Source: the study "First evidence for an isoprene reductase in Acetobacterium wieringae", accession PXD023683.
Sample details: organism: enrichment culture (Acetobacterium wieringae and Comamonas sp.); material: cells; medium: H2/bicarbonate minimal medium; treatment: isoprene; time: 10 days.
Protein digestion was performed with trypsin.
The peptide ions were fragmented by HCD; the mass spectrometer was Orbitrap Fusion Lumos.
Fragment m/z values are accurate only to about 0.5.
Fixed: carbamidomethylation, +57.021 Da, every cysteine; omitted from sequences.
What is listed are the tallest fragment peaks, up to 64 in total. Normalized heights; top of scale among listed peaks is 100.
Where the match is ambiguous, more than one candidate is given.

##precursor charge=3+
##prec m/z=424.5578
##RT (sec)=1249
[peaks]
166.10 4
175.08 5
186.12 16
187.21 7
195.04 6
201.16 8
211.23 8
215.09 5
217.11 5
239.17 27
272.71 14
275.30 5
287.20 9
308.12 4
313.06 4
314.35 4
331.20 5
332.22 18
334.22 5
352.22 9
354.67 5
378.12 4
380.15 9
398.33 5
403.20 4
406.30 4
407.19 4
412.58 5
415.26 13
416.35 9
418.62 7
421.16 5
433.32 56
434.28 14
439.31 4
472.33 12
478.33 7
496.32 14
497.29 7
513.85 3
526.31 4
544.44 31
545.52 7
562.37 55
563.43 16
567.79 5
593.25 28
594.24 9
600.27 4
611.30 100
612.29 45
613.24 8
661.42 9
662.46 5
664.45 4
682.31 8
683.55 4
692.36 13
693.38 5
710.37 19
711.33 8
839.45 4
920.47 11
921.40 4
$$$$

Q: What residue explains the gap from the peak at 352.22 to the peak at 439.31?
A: The gap is 87.09, which matches serine (S), residue mass 87.03.

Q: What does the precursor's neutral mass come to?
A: 1270.652 Da, which is the difference m/z − 1.00728 multiplied by 3.

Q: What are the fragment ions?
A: y2 +KK at 275.30 | y3 +G at 332.22 | y4 +T at 433.32 | y5 +E at 562.37 | y6 +V at 661.42 | y6++ at 331.20 | y9 +SGD at 920.47 | y11++ +TI at 567.79 | b2 +HT at 239.17 | b3 +I at 352.22 | b4 +S at 439.31 | b5 +G at 496.32 | b6 +D at 611.30 | b7 +V at 710.37 | b8 +E at 839.45 | y4-H2O at 415.26 | b3-H2O at 334.22 | b5-H2O at 478.33 | b6-H2O at 593.25 | b7-H2O at 692.36 | y4 isotope at 434.28 | b6-H2O isotope at 594.24 | b6 isotope at 612.29 | b7-H2O isotope at 693.38 | b7 isotope at 711.33 | y9 isotope at 921.40

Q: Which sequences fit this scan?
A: HTISGDVETGKK [firm]

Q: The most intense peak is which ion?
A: The peak at m/z 611.30 is b6: the first 6 residues (HTISGD), charge 1+.

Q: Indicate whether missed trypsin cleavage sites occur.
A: 1 left uncut: after K11.

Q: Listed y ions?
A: y2, y3, y4, y5, y6, y9 and y11.